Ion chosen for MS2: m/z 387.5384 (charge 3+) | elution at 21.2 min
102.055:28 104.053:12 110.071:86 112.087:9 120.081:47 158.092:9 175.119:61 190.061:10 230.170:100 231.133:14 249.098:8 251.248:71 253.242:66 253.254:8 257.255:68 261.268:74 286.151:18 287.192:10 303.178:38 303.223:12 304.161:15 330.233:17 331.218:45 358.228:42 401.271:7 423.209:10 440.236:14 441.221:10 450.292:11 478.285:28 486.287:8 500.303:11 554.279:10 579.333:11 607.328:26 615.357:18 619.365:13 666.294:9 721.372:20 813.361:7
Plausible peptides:
1. (+229.16)-TFENHQR (99%)
Modified residues: a TMT 6/10/11-plex tag on the N-terminus
Chemical formula: C47[13C]4H78N15[15N]O15
Calculated monoisotopic mass: 1159.5937 Da
Precursor error: -0.3 ppm
Share of listed intensity explained: 55%
Bond coverage: 6 of 6
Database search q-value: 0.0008
Source protein: Protein transport protein Sec31A (MGAL_10B003759, A0A8B6DRZ8)
Organism: Mytilus galloprovincialis
Interpreted peaks:
| m/z | ion |
|---|---|
| 175.119 | y1 |
| 303.178 | y2 |
| 440.236 | y3 |
| 554.279 | y4 |
| 331.218 | b1 |
| 478.285 | b2 |
| 607.328 | b3 |
| 721.372 | b4 |
| 158.092 | y1-NH3 |
| 286.151 | y2-NH3 |
| 423.209 | y3-NH3 |
| 666.294 | y5-NH3 |
| 813.361 | y6-NH3 |
| 303.223 | a1 |
| 450.292 | a2 |
| 579.333 | a3 |
| 102.055 | imm(E) |
| 110.071 | imm(H) |
| 112.087 | imm(R-NH3) |
| 120.081 | imm(F) |
| 230.170 | cleaved tag |

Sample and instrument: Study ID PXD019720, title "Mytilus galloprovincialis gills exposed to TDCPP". Sample: Mytilus galloprovincialis. Digest: trypsin. The mass spectrometer was LTQ Orbitrap Elite.